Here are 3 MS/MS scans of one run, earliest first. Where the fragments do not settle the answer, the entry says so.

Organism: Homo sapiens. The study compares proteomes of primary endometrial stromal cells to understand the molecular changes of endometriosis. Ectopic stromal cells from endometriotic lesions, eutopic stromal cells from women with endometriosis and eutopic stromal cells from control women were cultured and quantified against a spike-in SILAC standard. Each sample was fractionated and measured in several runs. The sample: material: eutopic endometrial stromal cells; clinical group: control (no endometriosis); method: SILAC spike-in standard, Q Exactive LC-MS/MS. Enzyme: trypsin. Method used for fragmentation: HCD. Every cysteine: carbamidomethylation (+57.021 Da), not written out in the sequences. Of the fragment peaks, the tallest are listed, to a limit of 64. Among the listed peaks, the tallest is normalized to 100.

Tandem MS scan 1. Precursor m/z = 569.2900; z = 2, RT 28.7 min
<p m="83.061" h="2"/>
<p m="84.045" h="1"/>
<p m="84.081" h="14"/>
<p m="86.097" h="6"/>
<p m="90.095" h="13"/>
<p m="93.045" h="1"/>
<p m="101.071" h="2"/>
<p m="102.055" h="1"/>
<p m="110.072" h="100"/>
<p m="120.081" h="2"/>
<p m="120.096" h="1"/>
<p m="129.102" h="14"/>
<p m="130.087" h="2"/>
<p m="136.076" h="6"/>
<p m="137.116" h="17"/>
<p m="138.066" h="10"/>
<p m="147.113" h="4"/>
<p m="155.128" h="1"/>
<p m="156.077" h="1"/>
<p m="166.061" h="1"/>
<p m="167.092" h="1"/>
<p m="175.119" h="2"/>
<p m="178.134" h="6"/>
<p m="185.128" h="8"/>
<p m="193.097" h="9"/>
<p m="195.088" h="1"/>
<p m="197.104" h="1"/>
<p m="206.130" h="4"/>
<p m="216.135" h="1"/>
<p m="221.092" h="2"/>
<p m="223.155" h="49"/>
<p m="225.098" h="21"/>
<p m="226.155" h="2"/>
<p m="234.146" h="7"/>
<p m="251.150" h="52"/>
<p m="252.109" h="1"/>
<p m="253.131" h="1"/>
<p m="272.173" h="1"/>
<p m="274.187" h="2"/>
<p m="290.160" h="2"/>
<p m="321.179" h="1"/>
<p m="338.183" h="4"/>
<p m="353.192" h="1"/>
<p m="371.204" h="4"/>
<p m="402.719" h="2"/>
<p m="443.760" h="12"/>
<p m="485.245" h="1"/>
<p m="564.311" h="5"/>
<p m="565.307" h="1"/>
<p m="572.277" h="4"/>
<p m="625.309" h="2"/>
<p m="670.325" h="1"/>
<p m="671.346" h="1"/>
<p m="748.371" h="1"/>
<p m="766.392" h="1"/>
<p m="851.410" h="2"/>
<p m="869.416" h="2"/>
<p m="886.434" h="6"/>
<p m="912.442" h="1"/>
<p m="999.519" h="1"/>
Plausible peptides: {"HLTNVSNHSK as its M+1 isotope": "good"}
Explained peaks:
  147.113 y1
  234.146 y2
  371.204 y3
  485.245 y4
  572.277 y5
  671.346 y6
  886.434 y8
  999.519 y9
  251.150 b2
  565.307 b5
  129.102 y1-H2O
  130.087 y1-NH3
  216.135 y2-H2O
  353.192 y3-H2O
  869.416 y8-NH3
  748.371 b7-H2O
  223.155 a2
  197.104 int. HS-CO
  225.098 int. HS
  252.109 int. NH
  84.081 immonium K-NH3
  86.097 immonium L/I
  110.072 immonium H

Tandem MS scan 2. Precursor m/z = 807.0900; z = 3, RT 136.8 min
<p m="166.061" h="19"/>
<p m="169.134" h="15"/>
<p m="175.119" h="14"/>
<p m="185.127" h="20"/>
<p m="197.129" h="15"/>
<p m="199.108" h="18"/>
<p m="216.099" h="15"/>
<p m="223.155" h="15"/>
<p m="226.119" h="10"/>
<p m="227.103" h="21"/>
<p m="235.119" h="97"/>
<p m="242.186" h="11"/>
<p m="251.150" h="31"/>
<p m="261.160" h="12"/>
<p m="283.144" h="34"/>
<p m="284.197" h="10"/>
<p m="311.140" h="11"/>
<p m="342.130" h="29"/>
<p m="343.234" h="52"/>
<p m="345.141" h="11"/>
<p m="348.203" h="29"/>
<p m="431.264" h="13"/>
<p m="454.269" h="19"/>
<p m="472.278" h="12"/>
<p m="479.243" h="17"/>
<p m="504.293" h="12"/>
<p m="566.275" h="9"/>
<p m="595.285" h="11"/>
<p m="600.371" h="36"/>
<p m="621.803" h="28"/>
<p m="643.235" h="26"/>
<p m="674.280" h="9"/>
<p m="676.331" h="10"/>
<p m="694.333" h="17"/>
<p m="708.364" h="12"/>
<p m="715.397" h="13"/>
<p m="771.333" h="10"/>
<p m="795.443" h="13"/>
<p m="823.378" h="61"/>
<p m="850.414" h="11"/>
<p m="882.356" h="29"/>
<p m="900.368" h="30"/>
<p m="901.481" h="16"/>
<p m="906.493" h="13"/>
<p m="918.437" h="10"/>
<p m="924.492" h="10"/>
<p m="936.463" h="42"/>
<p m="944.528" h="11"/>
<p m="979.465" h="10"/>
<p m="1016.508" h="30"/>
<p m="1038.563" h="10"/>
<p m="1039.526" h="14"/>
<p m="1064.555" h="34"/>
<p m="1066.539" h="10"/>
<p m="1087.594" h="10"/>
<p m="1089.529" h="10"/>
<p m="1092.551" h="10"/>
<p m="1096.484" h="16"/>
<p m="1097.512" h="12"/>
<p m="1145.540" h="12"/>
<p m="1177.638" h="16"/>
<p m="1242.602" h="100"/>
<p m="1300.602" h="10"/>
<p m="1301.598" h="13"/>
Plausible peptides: {"IKPHLMSQELPEDWDKQ(+0.98)PVK": "good"}
Explained peaks:
  343.234 y3
  472.278 y4
  600.371 y5
  715.397 y6
  901.481 y7
  1016.508 y8
  1145.540 y9
  1242.602 y10
  621.803 y10(2+)
  850.414 y14(2+)
  1089.529 y18(2+)
  242.186 b2
  1064.555 b9
  1177.638 b10
  454.269 y4-H2O
  342.130 int. PED
  345.141 int. SQE
  348.203 int. PHL
  479.243 int. PHLM
  566.275 int. PHLMS
  643.235 int. PEDWD
  694.333 int. PHLMSQ
  771.333 int. PEDWDK

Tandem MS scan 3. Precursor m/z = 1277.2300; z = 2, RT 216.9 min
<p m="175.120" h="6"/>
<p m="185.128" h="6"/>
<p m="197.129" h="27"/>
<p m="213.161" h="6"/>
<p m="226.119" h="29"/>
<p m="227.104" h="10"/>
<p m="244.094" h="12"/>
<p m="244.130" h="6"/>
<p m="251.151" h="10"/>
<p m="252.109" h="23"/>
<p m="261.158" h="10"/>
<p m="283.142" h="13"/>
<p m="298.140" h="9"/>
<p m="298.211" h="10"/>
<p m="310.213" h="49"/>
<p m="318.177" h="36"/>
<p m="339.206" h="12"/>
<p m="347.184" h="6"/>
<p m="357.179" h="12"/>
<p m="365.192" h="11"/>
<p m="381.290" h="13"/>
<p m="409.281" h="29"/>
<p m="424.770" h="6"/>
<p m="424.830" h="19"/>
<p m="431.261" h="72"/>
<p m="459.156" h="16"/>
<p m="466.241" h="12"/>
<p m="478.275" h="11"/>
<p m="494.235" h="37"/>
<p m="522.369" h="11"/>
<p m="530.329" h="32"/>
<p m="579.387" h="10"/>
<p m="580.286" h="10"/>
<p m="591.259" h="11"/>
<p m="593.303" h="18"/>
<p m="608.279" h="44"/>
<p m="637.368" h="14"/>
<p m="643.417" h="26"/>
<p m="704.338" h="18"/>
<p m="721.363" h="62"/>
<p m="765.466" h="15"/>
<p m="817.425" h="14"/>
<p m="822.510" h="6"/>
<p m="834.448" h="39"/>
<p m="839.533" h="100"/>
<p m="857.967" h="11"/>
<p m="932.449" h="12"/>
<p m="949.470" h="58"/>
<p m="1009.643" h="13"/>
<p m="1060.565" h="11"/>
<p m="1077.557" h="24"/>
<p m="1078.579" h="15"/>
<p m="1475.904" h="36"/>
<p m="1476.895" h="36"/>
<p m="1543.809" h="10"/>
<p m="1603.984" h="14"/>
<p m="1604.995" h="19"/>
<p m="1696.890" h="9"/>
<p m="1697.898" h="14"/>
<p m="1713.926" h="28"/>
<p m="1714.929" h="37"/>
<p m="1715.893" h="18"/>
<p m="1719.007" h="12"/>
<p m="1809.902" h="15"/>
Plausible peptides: {"NELHNLLDKPQLQGIPVLVLGNK as its M+1 isotope": "fair", "NELHNLLDKPQLQ(+0.98)GIPVLVLGNK": "speculative"}
Explained peaks, assuming the first:
  261.158 y2
  318.177 y3
  431.261 y4
  530.329 y5
  643.417 y6
  839.533 y8
  1009.643 y10
  1475.904 y14
  1603.984 y15
  1719.007 y16
  244.094 b2
  357.179 b3
  494.235 b4
  608.279 b5
  721.363 b6
  834.448 b7
  949.470 b8
  1077.557 b9
  1543.809 b13
  1713.926 b15
  244.130 y2-NH3
  822.510 y8-NH3
  591.259 b5-NH3
  704.338 b6-NH3
  817.425 b7-NH3
  932.449 b8-NH3
  1696.890 b15-NH3
  466.241 a4
  580.286 a5
  197.129 int. PV
  213.161 int. VL
  226.119 int. PQ
  251.151 int. LH
  252.109 int. HN
  310.213 int. IPV
  365.192 int. LHN
  409.281 int. PVLV
  478.275 int. LHNL
  579.387 int. PVLVLG
  637.368 int. PQLQGI
  1476.895 y14 isotope
  1604.995 y15 isotope
  1697.898 b15-NH3 isotope
  1714.929 b15 isotope